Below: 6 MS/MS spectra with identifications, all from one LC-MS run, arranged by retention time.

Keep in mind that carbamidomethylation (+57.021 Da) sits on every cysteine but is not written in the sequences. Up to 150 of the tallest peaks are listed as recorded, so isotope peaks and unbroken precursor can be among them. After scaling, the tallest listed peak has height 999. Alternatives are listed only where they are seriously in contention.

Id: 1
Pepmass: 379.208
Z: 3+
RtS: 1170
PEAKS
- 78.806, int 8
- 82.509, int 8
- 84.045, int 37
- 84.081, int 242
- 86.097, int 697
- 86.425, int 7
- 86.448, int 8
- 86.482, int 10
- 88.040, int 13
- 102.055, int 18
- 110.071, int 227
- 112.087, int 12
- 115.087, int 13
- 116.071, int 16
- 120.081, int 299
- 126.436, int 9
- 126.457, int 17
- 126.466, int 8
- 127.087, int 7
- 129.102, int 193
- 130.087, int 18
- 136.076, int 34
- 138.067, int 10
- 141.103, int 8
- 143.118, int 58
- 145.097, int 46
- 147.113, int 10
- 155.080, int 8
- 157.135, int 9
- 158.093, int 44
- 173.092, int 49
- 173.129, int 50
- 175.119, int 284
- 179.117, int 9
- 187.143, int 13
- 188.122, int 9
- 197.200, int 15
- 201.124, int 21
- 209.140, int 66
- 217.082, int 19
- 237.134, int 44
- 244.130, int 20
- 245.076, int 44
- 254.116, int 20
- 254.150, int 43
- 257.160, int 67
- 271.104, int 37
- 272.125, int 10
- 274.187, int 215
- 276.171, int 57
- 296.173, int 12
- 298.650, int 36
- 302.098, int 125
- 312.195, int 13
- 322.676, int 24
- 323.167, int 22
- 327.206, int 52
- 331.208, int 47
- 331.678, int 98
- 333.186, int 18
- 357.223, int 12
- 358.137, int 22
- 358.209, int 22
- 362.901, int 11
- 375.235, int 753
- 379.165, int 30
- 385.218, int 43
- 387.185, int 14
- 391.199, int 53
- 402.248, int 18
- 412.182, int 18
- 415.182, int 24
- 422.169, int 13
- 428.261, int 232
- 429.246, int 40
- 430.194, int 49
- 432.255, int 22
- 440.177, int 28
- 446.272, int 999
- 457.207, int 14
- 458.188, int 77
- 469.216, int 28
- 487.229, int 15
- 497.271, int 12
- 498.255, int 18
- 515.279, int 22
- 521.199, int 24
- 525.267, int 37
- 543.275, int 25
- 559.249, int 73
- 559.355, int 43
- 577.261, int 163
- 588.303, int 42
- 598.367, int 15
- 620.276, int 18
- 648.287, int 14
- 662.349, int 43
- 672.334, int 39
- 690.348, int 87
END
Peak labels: 175.119 [y1], 274.187 [y2], 375.235 [y3], 188.122 [y3++], 446.272 [y4], 559.355 [y5], 276.171 [b2], 391.199 [b3], 577.261 [b5], 690.348 [b6], 158.093 [y1-NH3], 257.160 [y2-NH3], 357.223 [y3-H2O], 358.209 [y3-NH3], 179.117 [y3-H2O++], 428.261 [y4-H2O], 429.246 [y4-NH3], 598.367 [y6-H2O], 559.249 [b5-H2O], 672.334 [b6-H2O], 662.349 [a6], 145.097 [int. AT-CO], 155.080 [int. AT-H2O], 173.092 [int. AT], 173.129 [int. TV-CO], 201.124 [int. TV], 217.082 [int. DE-CO], 244.130 [int. KD], 245.076 [int. DE], 302.098 [int. DEG], 415.182 [int. DEGL], 430.194 [int. KDEG], 84.045 [Imm-E-H2O], 84.081 [Imm-K-NH3], 86.097 [Imm-L/I], 88.040 [Imm-D], 102.055 [Imm-E], 112.087 [Imm-R-NH3], 120.081 [Imm-F]
Sequences that fit:
#1 FKDEGLATVR [0.98]
Intensity explained: 74%
Source protein: Tetrapyrrole biosynthesis uroporphyrinogen III synthase domain-containing protein (SMACR_03490, A0A8S8ZJ85)
Organism: Sordaria macrospora

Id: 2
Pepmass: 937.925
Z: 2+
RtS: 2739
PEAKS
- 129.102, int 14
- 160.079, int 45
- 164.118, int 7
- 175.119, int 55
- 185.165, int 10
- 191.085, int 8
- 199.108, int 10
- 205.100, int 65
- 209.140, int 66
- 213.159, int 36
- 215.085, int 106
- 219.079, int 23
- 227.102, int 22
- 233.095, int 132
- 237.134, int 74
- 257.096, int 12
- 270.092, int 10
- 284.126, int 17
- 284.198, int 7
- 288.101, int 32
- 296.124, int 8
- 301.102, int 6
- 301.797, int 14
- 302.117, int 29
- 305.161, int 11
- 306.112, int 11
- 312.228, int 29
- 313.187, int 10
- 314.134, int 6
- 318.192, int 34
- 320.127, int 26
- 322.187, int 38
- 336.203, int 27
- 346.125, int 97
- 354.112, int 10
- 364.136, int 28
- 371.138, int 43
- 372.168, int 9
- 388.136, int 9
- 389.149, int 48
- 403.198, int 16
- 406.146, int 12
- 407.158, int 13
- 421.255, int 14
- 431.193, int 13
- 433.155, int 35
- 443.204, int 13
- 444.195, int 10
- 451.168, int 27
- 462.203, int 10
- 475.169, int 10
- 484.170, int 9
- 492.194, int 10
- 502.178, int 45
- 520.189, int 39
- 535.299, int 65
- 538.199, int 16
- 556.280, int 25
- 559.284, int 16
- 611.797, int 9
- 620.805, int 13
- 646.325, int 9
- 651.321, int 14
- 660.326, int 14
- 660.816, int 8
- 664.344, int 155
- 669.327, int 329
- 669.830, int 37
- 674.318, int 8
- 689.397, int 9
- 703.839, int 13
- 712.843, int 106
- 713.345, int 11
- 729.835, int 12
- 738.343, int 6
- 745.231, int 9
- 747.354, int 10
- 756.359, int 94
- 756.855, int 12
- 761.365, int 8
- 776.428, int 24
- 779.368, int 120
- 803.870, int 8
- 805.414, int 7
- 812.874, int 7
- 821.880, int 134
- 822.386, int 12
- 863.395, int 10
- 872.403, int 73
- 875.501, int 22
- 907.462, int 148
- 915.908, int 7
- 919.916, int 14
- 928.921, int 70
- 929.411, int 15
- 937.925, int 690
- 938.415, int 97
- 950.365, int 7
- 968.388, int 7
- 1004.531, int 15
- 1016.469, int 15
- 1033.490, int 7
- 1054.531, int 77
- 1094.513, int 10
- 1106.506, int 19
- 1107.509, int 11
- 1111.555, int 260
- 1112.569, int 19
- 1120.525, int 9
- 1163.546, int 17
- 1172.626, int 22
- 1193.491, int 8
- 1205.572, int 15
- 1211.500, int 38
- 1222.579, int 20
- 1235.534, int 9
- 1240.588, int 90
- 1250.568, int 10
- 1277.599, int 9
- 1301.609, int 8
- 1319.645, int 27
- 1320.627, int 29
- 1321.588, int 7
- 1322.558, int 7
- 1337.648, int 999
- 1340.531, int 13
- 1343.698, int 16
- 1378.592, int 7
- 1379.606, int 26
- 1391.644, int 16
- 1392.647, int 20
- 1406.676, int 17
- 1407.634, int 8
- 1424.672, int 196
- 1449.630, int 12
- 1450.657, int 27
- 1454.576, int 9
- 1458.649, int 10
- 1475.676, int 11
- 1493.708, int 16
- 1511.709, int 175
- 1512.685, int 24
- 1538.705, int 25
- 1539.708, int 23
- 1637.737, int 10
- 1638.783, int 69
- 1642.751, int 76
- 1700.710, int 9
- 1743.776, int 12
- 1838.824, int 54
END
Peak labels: 175.119 [y1], 322.187 [y2], 421.255 [y3], 535.299 [y4], 664.344 [y5], 779.368 [y6], 907.462 [y7], 1054.531 [y8], 1111.555 [y9], 556.280 [y9++], 1240.588 [y10], 620.805 [y10++], 1337.648 [y11], 669.327 [y11++], 1424.672 [y12], 712.843 [y12++], 1511.709 [y13], 756.359 [y13++], 1642.751 [y14], 821.880 [y14++], 872.403 [y15++], 233.095 [b2], 364.136 [b3], 451.168 [b4], 538.199 [b5], 968.388 [b9], 1211.500 [b11], 305.161 [y2-NH3], 646.325 [y5-H2O], 1222.579 [y10-H2O], 611.797 [y10-H2O++], 1319.645 [y11-H2O], 1320.627 [y11-NH3], 660.326 [y11-H2O++], 660.816 [y11-NH3++], 1406.676 [y12-H2O], 703.839 [y12-H2O++], 1493.708 [y13-H2O], 747.354 [y13-H2O++], 812.874 [y14-H2O++], 863.395 [y15-H2O++], 215.085 [b2-H2O], 346.125 [b3-H2O], 433.155 [b4-H2O], 520.189 [b5-H2O], 950.365 [b9-H2O], 1193.491 [b11-H2O], 205.100 [a2], 928.921 [precursor-H2O++], 929.411 [precursor-NH3++], 937.925 [precursor++], 191.085 [int. MS-CO], 199.108 [int. PE-CO], 219.079 [int. MS], 227.102 [int. PE], 284.126 [int. PEG], 288.101 [int. MSS-H2O], 296.124 [int. SPE-H2O], 302.117 [int. TMS-H2O], 306.112 [int. MSS], 314.134 [int. SPE], 320.127 [int. TMS], 407.158 [int. TMSS], 431.193 [int. PEGF], 559.284 [int. PEGFK], 674.318 [int. PEGFKD], 669.830 [y11++ M+1], 713.345 [y12++ M+1], 756.855 [y13++ M+1], 822.386 [y14++ M+1]
Sequences that fit:
#1 MTMSSPEGFKDENVFR [0.99]
Intensity explained: 77%
Source protein: glucokinase (SMACR_01265, A0A8S8ZXR2)
Organism: Sordaria macrospora
Likely interfering peptide: HVVFGEVADDQSMNVVK (2+), giving 237.134 [b2], 336.203 [b3], 1106.506 [y10], 1391.644 [y13], 1538.705 [y14]

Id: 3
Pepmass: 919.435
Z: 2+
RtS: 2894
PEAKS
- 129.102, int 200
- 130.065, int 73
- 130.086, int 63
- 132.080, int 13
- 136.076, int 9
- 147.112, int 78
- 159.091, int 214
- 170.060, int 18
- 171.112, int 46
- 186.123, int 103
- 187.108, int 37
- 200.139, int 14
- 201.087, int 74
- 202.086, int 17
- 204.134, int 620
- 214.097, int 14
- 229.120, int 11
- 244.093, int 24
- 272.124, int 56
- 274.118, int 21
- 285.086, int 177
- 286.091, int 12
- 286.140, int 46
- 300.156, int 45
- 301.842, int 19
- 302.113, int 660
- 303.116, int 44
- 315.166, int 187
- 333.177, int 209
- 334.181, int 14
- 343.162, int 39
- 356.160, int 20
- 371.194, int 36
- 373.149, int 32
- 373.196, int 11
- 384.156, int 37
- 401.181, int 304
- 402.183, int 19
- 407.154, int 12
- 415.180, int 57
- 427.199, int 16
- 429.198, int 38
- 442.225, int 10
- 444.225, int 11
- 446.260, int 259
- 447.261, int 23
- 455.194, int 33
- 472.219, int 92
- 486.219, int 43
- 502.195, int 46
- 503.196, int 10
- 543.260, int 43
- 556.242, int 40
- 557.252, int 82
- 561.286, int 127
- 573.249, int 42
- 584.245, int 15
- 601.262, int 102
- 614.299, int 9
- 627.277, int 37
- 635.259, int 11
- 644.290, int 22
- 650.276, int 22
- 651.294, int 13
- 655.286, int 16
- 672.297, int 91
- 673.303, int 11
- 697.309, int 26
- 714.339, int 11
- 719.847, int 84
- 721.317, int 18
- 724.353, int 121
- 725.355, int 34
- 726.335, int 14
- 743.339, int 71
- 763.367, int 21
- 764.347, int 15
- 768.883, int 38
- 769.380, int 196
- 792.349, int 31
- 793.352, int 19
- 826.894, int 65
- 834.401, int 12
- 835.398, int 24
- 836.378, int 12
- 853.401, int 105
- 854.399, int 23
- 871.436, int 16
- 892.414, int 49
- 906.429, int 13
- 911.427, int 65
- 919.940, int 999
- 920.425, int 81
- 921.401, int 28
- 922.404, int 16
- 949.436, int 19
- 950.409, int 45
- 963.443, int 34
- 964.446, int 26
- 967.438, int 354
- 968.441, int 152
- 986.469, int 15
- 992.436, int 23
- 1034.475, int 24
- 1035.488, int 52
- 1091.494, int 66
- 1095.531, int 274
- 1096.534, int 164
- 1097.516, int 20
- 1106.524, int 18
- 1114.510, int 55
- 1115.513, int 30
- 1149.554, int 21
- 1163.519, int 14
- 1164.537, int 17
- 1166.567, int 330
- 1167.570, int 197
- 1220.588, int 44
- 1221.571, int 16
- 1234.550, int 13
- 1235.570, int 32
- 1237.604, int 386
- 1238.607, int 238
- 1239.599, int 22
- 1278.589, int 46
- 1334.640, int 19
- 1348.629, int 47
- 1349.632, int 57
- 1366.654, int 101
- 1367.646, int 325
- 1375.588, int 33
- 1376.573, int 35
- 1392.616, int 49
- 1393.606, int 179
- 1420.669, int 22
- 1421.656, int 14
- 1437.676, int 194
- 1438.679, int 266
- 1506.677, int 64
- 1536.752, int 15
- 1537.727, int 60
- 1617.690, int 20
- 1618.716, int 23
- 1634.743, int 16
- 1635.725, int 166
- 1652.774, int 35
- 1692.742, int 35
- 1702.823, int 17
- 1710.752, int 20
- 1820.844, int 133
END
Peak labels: 147.112 [y1], 204.134 [y2], 333.177 [y3], 446.260 [y4], 561.286 [y5], 724.353 [y6], 853.401 [y7], 967.438 [y8], 1095.531 [y9], 1166.567 [y10], 1237.604 [y11], 1366.654 [y12], 1437.676 [y13], 1536.752 [y14], 768.883 [y14++], 302.113 [b2], 401.181 [b3], 472.219 [b4], 601.262 [b5], 672.297 [b6], 743.339 [b7], 871.436 [b8], 1114.510 [b10], 1392.616 [b12], 1634.743 [b14], 129.102 [y1-H2O], 130.086 [y1-NH3], 186.123 [y2-H2O], 187.108 [y2-NH3], 315.166 [y3-H2O], 949.436 [y8-H2O], 950.409 [y8-NH3], 1149.554 [y10-NH3], 1220.588 [y11-NH3], 1348.629 [y12-H2O], 1349.632 [y12-NH3], 1420.669 [y13-NH3], 1375.588 [b12-NH3], 1617.690 [b14-NH3], 274.118 [a2], 444.225 [a4], 171.112 [int. VA], 200.139 [int. AK], 201.087 [int. AE], 229.120 [int. DL], 244.093 [int. NE], 272.124 [int. AEA], 286.140 [int. DVA], 300.156 [int. VAE], 343.162 [int. AEAA], 371.194 [int. VAEA], 407.154 [int. NEY], 415.180 [int. DVAE], 136.076 [Imm-Y], 159.091 [Imm-W], 303.116 [b2 M+1], 334.181 [y3 M+1], 402.183 [b3 M+1], 447.261 [y4 M+1], 673.303 [b6 M+1], 725.355 [y6 M+1], 854.399 [y7 M+1], 968.441 [y8 M+1], 1096.534 [y9 M+1], 1115.513 [b10 M+1], 1167.570 [y10 M+1], 1238.607 [y11 M+1], 1438.679 [y13 M+1]
Sequences that fit:
#1 WDVAEAAKNEYDLEGK [0.99]
Intensity explained: 63%
Source protein: Formate dehydrogenase (SMACR_02657, A0A8S9A2M9)
Organism: Sordaria macrospora

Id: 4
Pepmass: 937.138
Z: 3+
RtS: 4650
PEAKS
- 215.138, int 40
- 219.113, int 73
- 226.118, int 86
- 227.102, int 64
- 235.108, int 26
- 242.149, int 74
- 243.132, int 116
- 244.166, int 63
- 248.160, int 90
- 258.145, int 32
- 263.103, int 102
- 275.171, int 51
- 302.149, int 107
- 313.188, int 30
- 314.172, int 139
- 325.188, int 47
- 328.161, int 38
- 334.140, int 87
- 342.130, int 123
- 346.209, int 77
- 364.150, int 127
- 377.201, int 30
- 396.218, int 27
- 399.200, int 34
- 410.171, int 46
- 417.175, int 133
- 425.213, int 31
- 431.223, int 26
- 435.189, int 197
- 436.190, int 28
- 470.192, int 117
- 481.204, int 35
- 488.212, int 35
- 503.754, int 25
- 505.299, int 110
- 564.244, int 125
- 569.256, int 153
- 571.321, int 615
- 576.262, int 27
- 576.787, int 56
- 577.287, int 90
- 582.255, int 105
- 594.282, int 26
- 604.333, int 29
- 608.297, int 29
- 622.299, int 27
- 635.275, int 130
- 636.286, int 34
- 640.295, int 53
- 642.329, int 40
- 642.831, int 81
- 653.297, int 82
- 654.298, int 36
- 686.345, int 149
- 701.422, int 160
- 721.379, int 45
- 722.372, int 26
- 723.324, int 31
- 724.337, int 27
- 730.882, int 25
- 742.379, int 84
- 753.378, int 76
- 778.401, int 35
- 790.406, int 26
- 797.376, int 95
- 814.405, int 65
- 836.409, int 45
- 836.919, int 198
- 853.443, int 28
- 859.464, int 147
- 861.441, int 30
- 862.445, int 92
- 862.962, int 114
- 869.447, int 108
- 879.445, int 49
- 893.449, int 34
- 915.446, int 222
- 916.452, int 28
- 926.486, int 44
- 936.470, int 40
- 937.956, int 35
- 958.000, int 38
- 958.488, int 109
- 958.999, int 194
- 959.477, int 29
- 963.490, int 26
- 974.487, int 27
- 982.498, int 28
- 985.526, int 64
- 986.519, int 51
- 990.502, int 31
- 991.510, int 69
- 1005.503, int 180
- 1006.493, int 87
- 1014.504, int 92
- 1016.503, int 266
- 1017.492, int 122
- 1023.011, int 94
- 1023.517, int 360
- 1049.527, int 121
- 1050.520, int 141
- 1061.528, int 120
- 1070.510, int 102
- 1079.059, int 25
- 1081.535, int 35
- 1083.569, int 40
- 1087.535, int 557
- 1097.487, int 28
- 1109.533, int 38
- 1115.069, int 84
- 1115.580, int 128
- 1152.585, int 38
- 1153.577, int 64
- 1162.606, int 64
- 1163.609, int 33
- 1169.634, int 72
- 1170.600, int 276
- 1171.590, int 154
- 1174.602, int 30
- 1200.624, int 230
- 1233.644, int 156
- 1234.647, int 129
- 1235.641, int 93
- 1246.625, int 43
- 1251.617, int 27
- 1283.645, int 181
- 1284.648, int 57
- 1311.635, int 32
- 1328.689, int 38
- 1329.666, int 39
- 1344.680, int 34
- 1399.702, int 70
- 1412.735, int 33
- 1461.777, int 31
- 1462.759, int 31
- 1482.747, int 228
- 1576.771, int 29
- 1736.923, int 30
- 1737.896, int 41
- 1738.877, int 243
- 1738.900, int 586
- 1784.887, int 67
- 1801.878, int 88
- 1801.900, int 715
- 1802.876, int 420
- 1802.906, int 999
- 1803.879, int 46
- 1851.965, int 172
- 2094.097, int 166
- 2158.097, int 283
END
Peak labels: 248.160 [y2], 377.201 [y3], 505.299 [y4], 701.422 [y6], 1049.527 [y9], 1162.606 [y10], 1233.644 [y11], 730.882 [y13++], 1801.900 [y16], 958.000 [y17++], 1079.059 [y19++], 435.189 [b4], 582.255 [b5], 653.297 [b6], 1576.771 [b14], 985.526 [y9-CH4SO], 722.372 [y13-NH3++], 1737.896 [y16-CH4SO], 1784.887 [y16-NH3], 302.149 [b3-H2O], 417.175 [b4-H2O], 564.244 [b5-H2O], 635.275 [b6-H2O], 990.502 [b9-H2O], 1087.535 [b10-H2O], 314.172 [int. AIE], 334.140 [int. DFA], 342.130 [int. PED], 364.150 [int. TFD], 410.171 [int. FDF], 470.192 [int. PEDQ], 569.256 [int. PEDQV], 640.295 [int. PEDQVA], 436.190 [b4 M+1], 654.298 [b6 M+1], 1163.609 [y10 M+1], 1234.647 [y11 M+1], 1235.641 [y11 M+2], 1802.906 [y16 M+1]
Sequences that fit:
#1 ATFDFAIEIPEDQVALSNM(+15.99)PVKETK [0.90]
Intensity explained: 35%
Source protein: Leukotriene A-4 hydrolase homolog (SMACR_09169, A0A8S9A0X3)
Organism: Sordaria macrospora

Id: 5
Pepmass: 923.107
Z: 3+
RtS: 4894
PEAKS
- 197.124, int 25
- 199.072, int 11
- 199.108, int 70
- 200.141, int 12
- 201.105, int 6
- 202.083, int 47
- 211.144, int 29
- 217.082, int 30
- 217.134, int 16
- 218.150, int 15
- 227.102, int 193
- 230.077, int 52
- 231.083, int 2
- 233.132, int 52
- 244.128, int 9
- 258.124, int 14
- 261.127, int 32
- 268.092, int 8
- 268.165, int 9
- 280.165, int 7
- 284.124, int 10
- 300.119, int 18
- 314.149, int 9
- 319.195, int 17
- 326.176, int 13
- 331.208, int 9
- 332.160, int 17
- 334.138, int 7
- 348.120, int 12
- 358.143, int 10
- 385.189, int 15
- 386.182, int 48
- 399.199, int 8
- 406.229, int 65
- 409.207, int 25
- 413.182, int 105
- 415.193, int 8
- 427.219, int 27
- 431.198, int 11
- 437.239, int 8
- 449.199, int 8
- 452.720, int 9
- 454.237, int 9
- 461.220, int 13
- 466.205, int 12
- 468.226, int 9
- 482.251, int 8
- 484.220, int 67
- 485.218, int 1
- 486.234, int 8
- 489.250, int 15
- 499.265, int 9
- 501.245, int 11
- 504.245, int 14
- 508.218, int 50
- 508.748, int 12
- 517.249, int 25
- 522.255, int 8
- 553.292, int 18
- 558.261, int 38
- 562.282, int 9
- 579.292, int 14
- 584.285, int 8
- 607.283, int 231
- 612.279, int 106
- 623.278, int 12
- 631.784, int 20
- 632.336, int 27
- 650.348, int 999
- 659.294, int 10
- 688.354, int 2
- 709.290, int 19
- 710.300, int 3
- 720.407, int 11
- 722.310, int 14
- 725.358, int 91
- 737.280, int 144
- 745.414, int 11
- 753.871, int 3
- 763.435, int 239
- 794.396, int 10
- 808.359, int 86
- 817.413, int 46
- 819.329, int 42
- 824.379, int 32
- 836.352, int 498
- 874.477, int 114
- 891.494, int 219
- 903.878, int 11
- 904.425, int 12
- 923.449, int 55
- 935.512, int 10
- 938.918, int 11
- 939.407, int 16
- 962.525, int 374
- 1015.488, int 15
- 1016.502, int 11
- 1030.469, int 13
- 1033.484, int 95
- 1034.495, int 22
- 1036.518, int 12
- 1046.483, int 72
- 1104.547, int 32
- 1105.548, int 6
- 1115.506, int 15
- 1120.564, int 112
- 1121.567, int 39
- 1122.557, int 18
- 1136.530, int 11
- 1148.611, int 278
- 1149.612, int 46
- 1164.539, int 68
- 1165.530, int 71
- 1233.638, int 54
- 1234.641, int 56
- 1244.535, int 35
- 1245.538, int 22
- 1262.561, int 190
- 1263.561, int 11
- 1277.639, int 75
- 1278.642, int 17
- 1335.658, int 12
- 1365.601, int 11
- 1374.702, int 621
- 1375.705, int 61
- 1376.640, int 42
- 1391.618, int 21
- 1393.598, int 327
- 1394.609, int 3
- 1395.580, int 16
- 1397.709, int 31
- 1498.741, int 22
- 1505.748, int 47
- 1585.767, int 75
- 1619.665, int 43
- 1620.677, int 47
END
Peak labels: 218.150 [y2], 319.195 [y3], 406.229 [y4], 553.292 [y5], 650.348 [y6], 763.435 [y7], 891.494 [y8], 962.525 [y9], 1148.611 [y10], 1277.639 [y11], 1374.702 [y12], 1505.748 [y13], 230.077 [b2], 737.280 [b7], 836.352 [b8], 1046.483 [b10], 1262.561 [b12], 631.784 [b12++], 1393.598 [b13], 1619.665 [b15], 938.918 [b17++], 200.141 [y2-H2O], 632.336 [y6-H2O], 745.414 [y7-H2O], 874.477 [y8-NH3], 437.239 [y8-H2O++], 819.329 [b8-NH3], 1115.506 [b11-H2O], 558.261 [b11-H2O++], 1244.535 [b12-H2O], 623.278 [b12-NH3++], 202.083 [a2], 709.290 [a7], 808.359 [a8], 1365.601 [a13], 199.072 [int. SE-H2O], 199.108 [int. PE-CO], 211.144 [int. PI], 217.082 [int. SE], 227.102 [int. PE], 258.124 [int. WA], 300.119 [int. DPS], 314.149 [int. PFS-H2O], 332.160 [int. PFS], 348.120 [int. SEM], 358.143 [int. EMP], 386.182 [int. WAQ], 413.182 [int. PEW], 427.219 [int. PISE], 484.220 [int. PEWA], 499.265 [int. WAQI], 504.245 [int. PFSTA], 607.283 [int. PSDAHV], 612.279 [int. PEWAQ], 725.358 [int. PEWAQI], 710.300 [a7 M+1], 1149.612 [y10 M+1], 1245.538 [b12-H2O M+1], 1263.561 [b12 M+1], 1278.642 [y11 M+1], 1375.705 [y12 M+1], 1394.609 [b13 M+1], 1620.677 [b15 M+1]
Sequences that fit:
#1 NDPSDAHVPISEMPEWAQIPFSTAK [0.99]
Intensity explained: 79%
Source protein: RNA helicase (SMACR_04342, A0A8S9A3V3)
Organism: Sordaria macrospora
Likely interfering peptide: M(+15.99)ISTYLGEDVFLEGVR (2+), giving 261.127 [b2], 331.208 [y3], 720.407 [y6], 1120.564 [y10], 1233.638 [y11]

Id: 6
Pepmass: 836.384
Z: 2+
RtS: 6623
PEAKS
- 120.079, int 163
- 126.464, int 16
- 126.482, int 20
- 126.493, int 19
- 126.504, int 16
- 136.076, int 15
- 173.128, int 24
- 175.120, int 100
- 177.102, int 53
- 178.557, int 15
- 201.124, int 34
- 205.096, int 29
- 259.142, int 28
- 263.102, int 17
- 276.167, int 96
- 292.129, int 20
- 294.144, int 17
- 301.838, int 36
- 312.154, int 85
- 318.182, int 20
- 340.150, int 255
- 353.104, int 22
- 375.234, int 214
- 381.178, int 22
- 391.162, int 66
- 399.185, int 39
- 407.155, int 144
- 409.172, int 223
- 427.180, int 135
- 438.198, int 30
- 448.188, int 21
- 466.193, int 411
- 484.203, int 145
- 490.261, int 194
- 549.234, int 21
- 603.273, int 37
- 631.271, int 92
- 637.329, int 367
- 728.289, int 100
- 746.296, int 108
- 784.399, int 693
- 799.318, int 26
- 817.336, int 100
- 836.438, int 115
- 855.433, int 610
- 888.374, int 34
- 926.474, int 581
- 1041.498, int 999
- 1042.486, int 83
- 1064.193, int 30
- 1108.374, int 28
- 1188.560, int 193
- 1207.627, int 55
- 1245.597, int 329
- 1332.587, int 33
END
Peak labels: 175.120 [y1], 276.167 [y2], 375.234 [y3], 490.261 [y4], 637.329 [y5], 784.399 [y6], 855.433 [y7], 926.474 [y8], 1041.498 [y9], 1188.560 [y10], 1245.597 [y11], 340.150 [b3], 427.180 [b4], 484.203 [b5], 631.271 [b6], 746.296 [b7], 817.336 [b8], 888.374 [b9], 259.142 [y2-NH3], 409.172 [b4-H2O], 466.193 [b5-H2O], 728.289 [b7-H2O], 799.318 [b8-H2O], 312.154 [a3], 399.185 [a4], 603.273 [a6], 173.128 [int. LS-CO], 177.102 [int. GF-CO], 201.124 [int. LS], 205.096 [int. GF], 263.102 [int. FD], 292.129 [int. SGF], 391.162 [int. GFDA], 407.155 [int. SGFD], 120.079 [Imm-F]
Sequences that fit:
#1 (-17.03)-QDLSGFDAAFFDVTR [0.99]
Intensity explained: 91%
Source protein: Polyketide synthase protein (SMACR_07685, A0A8S8ZY07)
Organism: Sordaria macrospora

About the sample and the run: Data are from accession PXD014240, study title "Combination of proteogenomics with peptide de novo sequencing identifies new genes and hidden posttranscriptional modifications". The sample material stems from Sordaria macrospora. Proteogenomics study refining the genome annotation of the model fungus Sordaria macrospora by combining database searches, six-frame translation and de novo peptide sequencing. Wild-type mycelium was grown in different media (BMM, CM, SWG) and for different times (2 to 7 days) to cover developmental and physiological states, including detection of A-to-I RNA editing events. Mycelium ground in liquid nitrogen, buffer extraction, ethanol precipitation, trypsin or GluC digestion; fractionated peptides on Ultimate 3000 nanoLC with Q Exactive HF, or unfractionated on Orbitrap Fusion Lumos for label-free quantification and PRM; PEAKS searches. Recorded for this sample: strain: R19027 (wild type); genotype: wild type; genome: PRJNA391581; material: mycelium; time: 7 days; medium: BMM liquid medium; method: trypsin digestion, pH 8. Digestion protease: trypsin.